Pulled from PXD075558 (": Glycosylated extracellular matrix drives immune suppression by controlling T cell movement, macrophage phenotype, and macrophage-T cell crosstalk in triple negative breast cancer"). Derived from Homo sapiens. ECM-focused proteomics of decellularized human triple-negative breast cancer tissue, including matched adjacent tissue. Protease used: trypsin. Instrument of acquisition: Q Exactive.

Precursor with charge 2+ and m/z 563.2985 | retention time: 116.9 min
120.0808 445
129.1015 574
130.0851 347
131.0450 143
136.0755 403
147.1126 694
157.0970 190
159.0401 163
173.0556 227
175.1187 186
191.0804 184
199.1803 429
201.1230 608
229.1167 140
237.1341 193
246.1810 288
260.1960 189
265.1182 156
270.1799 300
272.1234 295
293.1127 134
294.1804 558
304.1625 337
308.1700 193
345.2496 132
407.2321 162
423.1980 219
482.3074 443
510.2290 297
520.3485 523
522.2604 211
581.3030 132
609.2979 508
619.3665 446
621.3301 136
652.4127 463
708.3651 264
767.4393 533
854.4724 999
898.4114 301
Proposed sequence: [Carbamyl]-DLSDGIHVVK (highly likely, 85%); or something unlisted (less likely, 15%)
Mods: carbamylation on the N-terminus | Molecular formula: C48H80N14O17 | Mass error: -0.1 ppm | Share of listed intensity explained: 42% | Cleavages seen: 8 of 9 | Organism: Homo sapiens
Assigned peaks:
120.0808 445 unassigned
129.1015 574 y1-H2O
130.0851 347 y1-NH3
131.0450 143 a1
136.0755 403 unassigned
147.1126 694 y1
157.0970 190 unassigned
159.0401 163 b1
173.0556 227 unassigned
175.1187 186 unassigned
191.0804 184 unassigned
199.1803 429 unassigned
201.1230 608 unassigned
229.1167 140 unassigned
237.1341 193 unassigned
246.1810 288 y2
260.1960 189 unassigned
265.1182 156 unassigned
270.1799 300 unassigned
272.1234 295 b2
293.1127 134 unassigned
294.1804 558 unassigned
304.1625 337 unassigned
308.1700 193 int(GIH)
345.2496 132 y3
407.2321 162 unassigned
423.1980 219 int(DGIH)
482.3074 443 y4
510.2290 297 unassigned
520.3485 523 unassigned
522.2604 211 unassigned
581.3030 132 unassigned
609.2979 508 unassigned
619.3665 446 unassigned
621.3301 136 unassigned
652.4127 463 y6
708.3651 264 unassigned
767.4393 533 y7
854.4724 999 y8
898.4114 301 unassigned